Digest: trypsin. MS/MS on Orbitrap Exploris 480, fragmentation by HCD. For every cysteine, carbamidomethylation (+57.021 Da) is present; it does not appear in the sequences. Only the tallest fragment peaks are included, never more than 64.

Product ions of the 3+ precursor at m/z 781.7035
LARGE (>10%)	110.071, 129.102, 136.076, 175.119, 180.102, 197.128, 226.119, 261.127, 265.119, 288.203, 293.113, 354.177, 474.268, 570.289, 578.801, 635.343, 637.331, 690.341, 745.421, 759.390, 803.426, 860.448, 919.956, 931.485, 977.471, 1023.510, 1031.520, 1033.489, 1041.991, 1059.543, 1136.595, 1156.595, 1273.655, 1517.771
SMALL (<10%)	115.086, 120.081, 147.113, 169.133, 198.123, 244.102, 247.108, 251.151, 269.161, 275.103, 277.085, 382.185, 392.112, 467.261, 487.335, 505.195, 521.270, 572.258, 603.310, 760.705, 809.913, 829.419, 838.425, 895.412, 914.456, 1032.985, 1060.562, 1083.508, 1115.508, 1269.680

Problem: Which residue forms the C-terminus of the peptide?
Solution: K = lysine.

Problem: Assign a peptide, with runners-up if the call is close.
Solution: IM(+15.99)EDYGTPFHIYDEEAIRK
P(correct): 0.99

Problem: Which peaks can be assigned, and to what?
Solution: 110.07 (H immonium), 120.08 (F immonium), 129.10 (y1-H2O), 136.08 (Y immonium), 147.11 (y1), 197.13 (b2-CH4SO), 261.13 (b2), 382.19 (int PFH), 392.11 (int M(+15.99)ED), 487.34 (y4), 505.20 (b4), 637.33 (y10++), 745.42 (y6), 759.39 (y12++), 809.91 (y13++), 829.42 (y14-H2O++), 838.43 (y14++), 860.45 (y7), 919.96 (y15++), 977.47 (y16++), 1023.51 (y8), 1032.99 (y17-H2O++), 1033.49 (y17-H2O++ isotope), 1041.99 (y17++), 1083.51 (y18-CH4SO++), 1115.51 (y18++), 1136.60 (y9), 1273.66 (y10), 1517.77 (y12)